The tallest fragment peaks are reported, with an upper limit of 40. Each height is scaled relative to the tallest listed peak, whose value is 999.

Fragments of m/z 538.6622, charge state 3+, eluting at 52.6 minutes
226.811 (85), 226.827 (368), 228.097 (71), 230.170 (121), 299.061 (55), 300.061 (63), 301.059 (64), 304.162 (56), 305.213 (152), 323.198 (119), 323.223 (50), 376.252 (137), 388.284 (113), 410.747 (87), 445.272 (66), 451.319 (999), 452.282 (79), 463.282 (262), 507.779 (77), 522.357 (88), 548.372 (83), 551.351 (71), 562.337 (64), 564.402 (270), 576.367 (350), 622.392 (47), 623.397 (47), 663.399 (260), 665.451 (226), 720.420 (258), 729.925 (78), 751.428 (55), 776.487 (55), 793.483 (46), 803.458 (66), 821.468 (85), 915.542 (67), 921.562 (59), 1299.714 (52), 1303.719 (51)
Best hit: [+304.2071]-ASLSGTQTIK[+304.2071] (very high)
Modified residues: a TMTpro tag on the N-terminus and a TMTpro tag on K10; Intensity explained: 61%; Cleavages seen: 9 of 9
Interpreted peaks:
  451.32 y(1)
  576.37 b(3)
  564.40 y(2)
  463.28 b(2)
  663.40 b(4)
  720.42 b(5)
  665.45 y(3)
  305.21 intact tag
  376.25 b(1)
  821.47 b(6)
  548.37 a(3)
  445.27 b(2)-H2O
  803.46 b(6)-H2O
  776.49 y(4)-NH3

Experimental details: Protease: trypsin. These spectra were measured on Orbitrap Fusion Lumos.